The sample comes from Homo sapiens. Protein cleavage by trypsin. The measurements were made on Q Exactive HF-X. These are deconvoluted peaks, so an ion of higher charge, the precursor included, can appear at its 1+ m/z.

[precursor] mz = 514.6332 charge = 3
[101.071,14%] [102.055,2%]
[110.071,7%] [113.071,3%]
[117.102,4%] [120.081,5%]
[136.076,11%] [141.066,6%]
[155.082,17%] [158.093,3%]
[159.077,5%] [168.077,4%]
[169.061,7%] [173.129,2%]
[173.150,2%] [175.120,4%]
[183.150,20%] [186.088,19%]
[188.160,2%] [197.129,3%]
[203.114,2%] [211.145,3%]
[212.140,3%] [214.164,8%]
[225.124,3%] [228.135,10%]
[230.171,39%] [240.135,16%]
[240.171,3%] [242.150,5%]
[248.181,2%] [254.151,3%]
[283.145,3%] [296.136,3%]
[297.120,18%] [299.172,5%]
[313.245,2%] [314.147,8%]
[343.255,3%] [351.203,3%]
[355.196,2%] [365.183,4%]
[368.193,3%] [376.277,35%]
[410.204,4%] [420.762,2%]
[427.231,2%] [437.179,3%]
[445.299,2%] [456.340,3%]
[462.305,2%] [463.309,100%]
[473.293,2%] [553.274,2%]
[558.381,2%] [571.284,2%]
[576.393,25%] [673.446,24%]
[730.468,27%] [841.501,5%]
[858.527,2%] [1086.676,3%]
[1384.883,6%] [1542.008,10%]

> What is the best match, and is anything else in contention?
1. GTVQGQLQGPISK[+229.1629], high

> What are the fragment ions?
{"y1": 376.28, "y2": 463.31, "y3": 576.39, "y4": 673.45, "y5": 730.47, "y6": 858.53, "b2": 159.08, "b6": 571.28, "y2-H2O": 445.30, "y3-H2O": 558.38, "y6-NH3": 841.50, "y6-H2O 2+": 420.76, "b2-H2O": 141.07, "b3-H2O": 240.14, "b4-H2O": 368.19, "b6-H2O": 553.27, "internal GP": 155.08, "internal QG-CO": 158.09, "internal PI-CO": 183.15, "internal QG": 186.09, "internal PI": 211.15, "internal VQ": 228.14, "internal QL": 242.15, "internal GQL": 299.17, "internal QGQ": 314.15, "internal GPIS": 355.20, "internal QGQL": 427.23, "imm. Q": 101.07, "cleaved tag": 230.17}

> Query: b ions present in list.
b2 and b6.

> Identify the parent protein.
Acylphosphatase-1 (ACYP1, P07311), residues 46 to 58.

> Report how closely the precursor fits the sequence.
Expected m/z 514.6331; deviation +0.1 ppm.